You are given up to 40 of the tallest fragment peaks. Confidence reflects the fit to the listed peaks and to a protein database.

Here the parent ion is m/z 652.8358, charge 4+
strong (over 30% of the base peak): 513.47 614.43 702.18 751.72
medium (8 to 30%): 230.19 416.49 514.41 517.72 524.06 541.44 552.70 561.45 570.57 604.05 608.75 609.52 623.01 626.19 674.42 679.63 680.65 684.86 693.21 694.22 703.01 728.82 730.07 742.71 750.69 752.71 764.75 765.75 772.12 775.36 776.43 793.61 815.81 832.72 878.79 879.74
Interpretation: TKTETITGFQVDAIPANGQTPIQR with a sodium ion in place of a proton (+21.982 Da) (unlocalised)
Est. probability: 0.90
Peaks accounted for: 230.19: b2; 416.49: y3; 513.47: y4; 514.41: y4 M+1; 541.44: y10++; 561.45: b5; 604.05: b11++; 614.43: y5; 674.42: b6; 702.18: y13++; 742.71: y6 or y14-H2O++; 751.72: y14++; 764.75: b14++; 775.36: b7; 776.43: b7 M+1; 815.81: y15++; 832.72: b8

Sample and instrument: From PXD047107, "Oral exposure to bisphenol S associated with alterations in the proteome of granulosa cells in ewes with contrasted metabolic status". The biological material was derived from Ovis aries. The study examines how chronic oral bisphenol S exposure (0 or 50 µg/kg/day) affects the granulosa cell proteome of ewes on restricted or well-fed diets, in a 2x2 design with 4 pooled biological replicates per group. Sample conditions: strain: Ile-de-France; material: granulosa cells from preovulatory follicles; fraction: gel band 1. Proteins were proteolysed with trypsin. Which instrument? LTQ Orbitrap Velos. Low-resolution MS/MS; allow 0.5 m/z on fragment masses.